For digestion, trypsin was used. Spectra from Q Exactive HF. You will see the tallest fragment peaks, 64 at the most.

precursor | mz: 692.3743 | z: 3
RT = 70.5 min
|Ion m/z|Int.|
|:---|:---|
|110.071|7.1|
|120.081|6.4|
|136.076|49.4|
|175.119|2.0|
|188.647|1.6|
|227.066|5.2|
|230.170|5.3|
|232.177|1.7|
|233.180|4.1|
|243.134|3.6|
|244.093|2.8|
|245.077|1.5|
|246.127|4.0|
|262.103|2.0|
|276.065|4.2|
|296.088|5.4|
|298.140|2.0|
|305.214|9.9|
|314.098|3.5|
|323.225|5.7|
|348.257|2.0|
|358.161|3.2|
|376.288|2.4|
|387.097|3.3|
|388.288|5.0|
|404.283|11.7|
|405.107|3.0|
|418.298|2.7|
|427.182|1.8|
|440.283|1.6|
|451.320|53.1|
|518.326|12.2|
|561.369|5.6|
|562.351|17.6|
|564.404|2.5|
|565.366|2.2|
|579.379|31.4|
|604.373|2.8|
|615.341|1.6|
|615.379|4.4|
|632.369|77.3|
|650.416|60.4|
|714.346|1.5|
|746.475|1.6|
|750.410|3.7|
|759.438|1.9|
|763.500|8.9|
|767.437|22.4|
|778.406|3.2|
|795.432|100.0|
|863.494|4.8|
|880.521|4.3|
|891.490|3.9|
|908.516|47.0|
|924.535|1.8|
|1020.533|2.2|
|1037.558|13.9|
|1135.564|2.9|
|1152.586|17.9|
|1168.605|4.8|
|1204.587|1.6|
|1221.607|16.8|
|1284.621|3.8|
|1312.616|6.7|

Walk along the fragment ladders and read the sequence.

The precursor m/z of 692.3743 at charge 3+ translates to a neutral mass of 2074.101 Da.

The y series is read from the C-terminus and starts from water plus a proton (19.018):
y1 451.320: +432.302 = K(+304.21)
y2 579.379: +128.059 = Q
y3 650.416: +71.037 = A
y4 763.500: +113.084 = L/I
Remainder from the last y ion to MH+: 1311.61 = an unassigned stretch

From the N-terminus, the b series, with one proton (1.007) as its origin:
b1 404.283: +403.276 = V with the terminal +304.21
b2 518.326: +114.043 = N
b3 632.369: +114.043 = N
b4 795.432: +163.063 = Y
b5 908.516: +113.084 = L/I
b6 1037.558: +129.042 = E
b7 1152.586: +115.028 = D
b8 1312.616: +160.030 = C(+57.02)

The peptide comes out as (+304.21)-VNNYIEDC(+57.02)IAQK(+304.21), calculated mass 2074.101 Da. These steps cannot tell L from I.

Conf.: 99%
Labelled peaks:
136.076	Imm-Y
227.066	internal ED-H2O
243.134	internal IE
245.077	internal ED
276.065	internal DC(+57.02)
305.214	cleaved tag
358.161	internal IED
376.288	a1+
387.097	internal EDC(+57.02)-H2O
404.283	b1+
405.107	internal EDC(+57.02)
451.320	y1+
518.326	b2+
561.369	y2-H2O+
562.351	y2-NH3+
579.379	y2+
604.373	a3+
615.341	b3-NH3+
632.369	b3+
650.416	y3+
746.475	y4-NH3+
763.500	y4+
767.437	a4+
778.406	b4-NH3+
795.432	b4+
880.521	a5+
891.490	b5-NH3+
908.516	b5+
1020.533	b6-NH3+
1037.558	b6+
1135.564	b7-NH3+
1152.586	b7+
1284.621	a8+
1312.616	b8+